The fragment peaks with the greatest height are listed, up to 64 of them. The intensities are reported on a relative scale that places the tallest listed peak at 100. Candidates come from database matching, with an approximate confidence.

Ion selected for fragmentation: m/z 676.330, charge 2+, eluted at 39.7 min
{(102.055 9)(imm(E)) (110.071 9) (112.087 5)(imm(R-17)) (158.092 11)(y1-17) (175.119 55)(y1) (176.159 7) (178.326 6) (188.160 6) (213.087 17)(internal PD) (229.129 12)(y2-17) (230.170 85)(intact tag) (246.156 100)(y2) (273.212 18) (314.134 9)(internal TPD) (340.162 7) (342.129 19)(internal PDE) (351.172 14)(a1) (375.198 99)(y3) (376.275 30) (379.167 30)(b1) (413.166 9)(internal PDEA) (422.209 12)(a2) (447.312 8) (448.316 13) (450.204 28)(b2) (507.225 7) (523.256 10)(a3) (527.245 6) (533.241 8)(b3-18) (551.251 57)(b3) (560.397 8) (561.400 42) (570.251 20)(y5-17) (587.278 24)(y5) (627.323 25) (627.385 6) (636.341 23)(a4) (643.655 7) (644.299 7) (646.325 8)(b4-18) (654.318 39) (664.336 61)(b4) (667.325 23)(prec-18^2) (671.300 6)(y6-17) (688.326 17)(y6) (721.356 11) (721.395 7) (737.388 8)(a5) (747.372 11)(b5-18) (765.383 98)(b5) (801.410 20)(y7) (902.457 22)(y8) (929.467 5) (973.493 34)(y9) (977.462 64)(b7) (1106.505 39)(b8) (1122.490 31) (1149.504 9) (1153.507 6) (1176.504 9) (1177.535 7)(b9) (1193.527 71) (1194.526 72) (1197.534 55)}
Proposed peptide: [TMT6plex]-C[Methylthio]ATITPDEAR
Est. probability: 0.99
Not ruled out: -
Theoretical neutral mass: 1350.6475 Da | Bond coverage: 8 of 9 | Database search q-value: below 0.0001 | Order taken from the database: P6-D7

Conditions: The sample was prepared from Mus musculus. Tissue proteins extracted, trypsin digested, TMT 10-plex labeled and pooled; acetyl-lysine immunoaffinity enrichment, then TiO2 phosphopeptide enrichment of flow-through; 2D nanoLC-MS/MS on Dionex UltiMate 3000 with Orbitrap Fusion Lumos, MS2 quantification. Conditions of this sample: strain: C57BL/6J; material: quadriceps muscle; extract: TiO2 phosphopeptide enrichment (acetyl-lysine flow-through); sex: female; mixed groups: young, aged, aged + Corylin, pooled reference. The sample was digested using trypsin. Acquisition instrument: Orbitrap Fusion Lumos.